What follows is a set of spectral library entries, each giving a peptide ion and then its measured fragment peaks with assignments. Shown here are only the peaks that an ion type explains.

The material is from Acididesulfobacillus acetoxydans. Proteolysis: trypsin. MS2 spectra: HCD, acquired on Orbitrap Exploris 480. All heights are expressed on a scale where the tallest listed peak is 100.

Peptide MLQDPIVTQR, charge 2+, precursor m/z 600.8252
1069.604=6 y9
939.493=10 y8-NH3
828.462=38 y7
713.434=100 y6
696.411=2 y6-NH3
616.378=6 y5
503.297=12 y4
488.219=7 b4
469.760=12 y8-H2O^2
454.230=2 internal LQDP
404.228=12 y3
373.193=5 b3
357.224=11 y6^2
357.177=5 internal LQD
326.175=3 internal DPI
303.179=2 y2
245.133=13 b2
244.094=15 internal QD
242.152=6 internal LQ
217.138=48 a2
213.162=2 internal IV
213.089=2 internal DP
211.145=2 internal PI
185.166=5 internal IV-CO
183.150=4 internal PI-CO
175.120=29 y1
158.093=2 y1-NH3
104.053=9 Imm-M
101.071=17 Imm-Q
Confidence: 99%